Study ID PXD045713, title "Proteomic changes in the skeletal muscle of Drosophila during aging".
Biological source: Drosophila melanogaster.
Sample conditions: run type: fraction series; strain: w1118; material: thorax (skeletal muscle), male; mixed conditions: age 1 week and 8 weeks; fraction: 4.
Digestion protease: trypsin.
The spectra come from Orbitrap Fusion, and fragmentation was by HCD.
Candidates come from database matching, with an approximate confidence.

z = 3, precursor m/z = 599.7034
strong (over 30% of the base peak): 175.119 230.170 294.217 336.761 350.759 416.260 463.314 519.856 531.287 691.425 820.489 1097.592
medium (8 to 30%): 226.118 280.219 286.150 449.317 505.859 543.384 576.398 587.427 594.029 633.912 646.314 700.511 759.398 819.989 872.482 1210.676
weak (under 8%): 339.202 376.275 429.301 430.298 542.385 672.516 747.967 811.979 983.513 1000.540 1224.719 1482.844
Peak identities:
m/z 175.119: y1 +R
m/z 416.260: y3 +IQ
m/z 531.287: y4 +D
m/z 646.314: y5 +D
m/z 759.398: y6 +I
m/z 872.482: y7 +L
m/z 1000.540: y8 +Q
m/z 1097.592: y9 +P
m/z 1210.676: y10 +L
m/z 587.427: b1 +[TMT6plex]-K[TMT6plex]
m/z 294.217: b1 2+
m/z 700.511: b2 +L
m/z 350.759: b2 2+
m/z 463.314: b4 2+ +PQ
m/z 519.856: b5 2+ +L
m/z 576.398: b6 2+ +I
m/z 633.912: b7 2+ +D
m/z 691.425: b8 2+ +D
m/z 747.967: b9 2+ +I
m/z 286.150: y2-NH3
m/z 983.513: y8-NH3
m/z 672.516: a2
m/z 594.029: precursor-NH3 3+
m/z 226.118: int(PQ)
m/z 339.202: int(LPQ)
m/z 230.170: intact tag
Possible peptides:
- [TMT6plex]-K[TMT6plex]LPQLIDDIQR, probability 99%
Formula: C75[13C]8H143N19[15N]2O22
Share of listed intensity explained: 74%
Backbone bonds with an ion: 10 of 10
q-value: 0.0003
Precursor neutral mass: 1796.088 Da